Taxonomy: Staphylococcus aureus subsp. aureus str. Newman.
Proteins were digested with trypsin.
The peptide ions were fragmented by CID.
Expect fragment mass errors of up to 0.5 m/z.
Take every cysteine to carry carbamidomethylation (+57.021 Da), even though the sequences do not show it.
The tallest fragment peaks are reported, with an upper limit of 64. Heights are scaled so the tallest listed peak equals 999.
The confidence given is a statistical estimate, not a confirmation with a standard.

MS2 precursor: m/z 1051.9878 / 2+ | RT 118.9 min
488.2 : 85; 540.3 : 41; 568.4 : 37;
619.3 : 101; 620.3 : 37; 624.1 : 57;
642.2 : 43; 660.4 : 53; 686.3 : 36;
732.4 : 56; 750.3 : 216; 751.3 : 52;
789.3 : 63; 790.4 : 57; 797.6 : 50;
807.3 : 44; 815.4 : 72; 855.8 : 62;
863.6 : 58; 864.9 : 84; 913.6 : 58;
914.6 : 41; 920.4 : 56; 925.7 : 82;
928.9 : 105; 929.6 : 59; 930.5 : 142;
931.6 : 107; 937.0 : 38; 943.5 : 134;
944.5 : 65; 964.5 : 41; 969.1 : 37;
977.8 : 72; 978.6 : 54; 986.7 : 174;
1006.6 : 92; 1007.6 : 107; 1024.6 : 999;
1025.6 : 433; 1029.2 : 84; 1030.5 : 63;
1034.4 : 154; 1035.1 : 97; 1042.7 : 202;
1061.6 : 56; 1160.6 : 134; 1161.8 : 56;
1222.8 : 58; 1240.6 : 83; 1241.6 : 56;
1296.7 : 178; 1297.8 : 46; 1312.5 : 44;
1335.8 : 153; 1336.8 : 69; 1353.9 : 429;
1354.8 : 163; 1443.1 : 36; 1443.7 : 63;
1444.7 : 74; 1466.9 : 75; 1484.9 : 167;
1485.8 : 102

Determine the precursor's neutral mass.
That works out to 2101.961 Da: (m/z − 1.00728) × 2.

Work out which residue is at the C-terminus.
L/I (leucine or isoleucine).

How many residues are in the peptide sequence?
18 residues in total.

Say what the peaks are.
619.3 = y5 | 750.3 = y6 | 964.5 = y8 | 1061.6 = y9 | 1160.6 = y10 | 1296.7 = y11 | 1443.7 = y12 | 937.0 = y16^2 | 660.4 = b6 | 807.3 = b7 | 943.5 = b8 | 1240.6 = b11 | 1353.9 = b12 | 1484.9 = b13 | 986.7 = b17^2 | 488.2 = y4-NH3 | 732.4 = y6-H2O | 642.2 = b6-H2O | 789.3 = b7-H2O | 1024.6 = b9-H2O | 1335.8 = b12-H2O | 1466.9 = b13-H2O | 620.3 = y5 M+1 | 751.3 = y6 M+1 | 944.5 = b8 M+1 | 1025.6 = b9-H2O M+1 | 1161.8 = y10 M+1 | 1241.6 = b11 M+1 | 1297.8 = y11 M+1 | 1354.8 = b12 M+1 | 1485.8 = b13 M+1

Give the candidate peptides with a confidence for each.
ETEDGQFK[Label:13C(6)15N(2)]VPTIMNEEDL
How sure: 0.99

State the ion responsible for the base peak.
mz=1024.6; ion=b9-H2O; description=the first 9 residues (ETEDGQFKV), charge 1+ after loss of water

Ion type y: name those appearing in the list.
y5, y6, y8, y9, y10, y11, y12 and y16.

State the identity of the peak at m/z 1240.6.
m/z 1240.6 is identified as b11, representing the first 11 residues (ETEDGQFKVPT), charge 1+.